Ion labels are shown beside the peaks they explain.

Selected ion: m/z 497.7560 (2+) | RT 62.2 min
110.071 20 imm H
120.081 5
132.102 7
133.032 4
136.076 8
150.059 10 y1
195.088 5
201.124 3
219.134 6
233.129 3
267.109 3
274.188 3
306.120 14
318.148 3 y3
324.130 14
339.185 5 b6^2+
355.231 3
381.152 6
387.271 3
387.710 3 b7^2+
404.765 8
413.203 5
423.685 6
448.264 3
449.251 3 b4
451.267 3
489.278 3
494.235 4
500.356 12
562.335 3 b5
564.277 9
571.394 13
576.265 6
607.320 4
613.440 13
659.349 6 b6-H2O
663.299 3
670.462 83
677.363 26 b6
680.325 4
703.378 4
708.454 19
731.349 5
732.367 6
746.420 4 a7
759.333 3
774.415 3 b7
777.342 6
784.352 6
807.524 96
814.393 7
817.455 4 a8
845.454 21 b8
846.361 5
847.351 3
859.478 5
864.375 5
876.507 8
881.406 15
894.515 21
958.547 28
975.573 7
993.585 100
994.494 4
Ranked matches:
  LPTHLDPAM | almost certain, 99%
Modifications: none
Precursor error: +2.1 ppm
Explained intensity: 15%
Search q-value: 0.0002
Source protein: Nuclear receptor corepressor 1 (NCOR1, O75376)
Taxon: Homo sapiens
Neutral mass: 993.497 Da
Stretches of unproven order: L1-H4
Probable second peptide in the scan: GEHGLIIRV (2+), giving 274.19 = y2, 324.13 = b3, 381.15 = b4, 387.27 = y3, 494.24 = b5, 500.36 = y4, 607.32 = b6, 613.44 = y5, 670.46 = y6, 807.52 = y7, 876.51 = b8

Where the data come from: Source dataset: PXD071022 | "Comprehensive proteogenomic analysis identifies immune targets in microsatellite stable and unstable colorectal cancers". The sample was sourced from Homo sapiens. Conditions of this sample: material: primary tumor tissue (large intestine); clinical group: colorectal adenocarcinoma; extract: HLA class I peptides (W6/32 immunoprecipitation). Take into account that no protease digestion was applied to these peptides. The mass spectrometer was Orbitrap Ascend.